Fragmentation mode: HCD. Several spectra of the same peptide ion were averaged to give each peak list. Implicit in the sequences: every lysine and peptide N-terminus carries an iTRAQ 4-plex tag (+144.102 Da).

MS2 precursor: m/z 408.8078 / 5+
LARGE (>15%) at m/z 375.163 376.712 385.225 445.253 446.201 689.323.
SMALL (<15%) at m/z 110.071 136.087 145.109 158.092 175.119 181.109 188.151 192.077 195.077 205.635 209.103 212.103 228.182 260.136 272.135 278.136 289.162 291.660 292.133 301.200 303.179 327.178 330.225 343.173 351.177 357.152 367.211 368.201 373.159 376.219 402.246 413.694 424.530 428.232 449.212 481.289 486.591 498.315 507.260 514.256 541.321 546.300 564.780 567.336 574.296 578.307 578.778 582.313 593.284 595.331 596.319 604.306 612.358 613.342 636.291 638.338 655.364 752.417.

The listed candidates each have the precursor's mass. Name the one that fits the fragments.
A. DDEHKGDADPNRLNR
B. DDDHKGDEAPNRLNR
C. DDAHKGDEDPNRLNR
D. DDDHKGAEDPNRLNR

C.

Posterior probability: 99%
Peak identities: 110.07 (immonium H) | 145.11 (tag ion) | 158.09 (y1-NH3) | 175.12 (y1) | 181.11 (AH-CO internal) | 209.10 (AH internal) | 212.10 (PN internal) | 260.14 (b1) | 272.14 (y2-NH3) | 289.16 (y2) | 292.13 (b4²⁺) | 330.23 (KG internal) | 343.17 (b7³⁺) | 357.15 (b2-H2O) | 368.20 (PNR internal) | 375.16 (b2) | 376.71 (y6-NH3²⁺) | 385.23 (y6²⁺) | 402.25 (y3) | 424.53 (b9³⁺) | 428.23 (b5²⁺) | 445.25 (KGD internal) | 446.20 (b3) | 481.29 (PNRL internal) | 486.59 (y11³⁺) | 507.26 (y8²⁺) | 514.26 (b7²⁺) | 541.32 (y4-NH3) | 574.30 (KGDE internal) | 578.78 (b8²⁺) | 582.31 (HKGD internal) | 593.28 (y10²⁺) | 595.33 (PNRLN internal) | 596.32 (DAHK internal) | 636.29 (b9²⁺) | 655.36 (y5-NH3) | 752.42 (y6-NH3)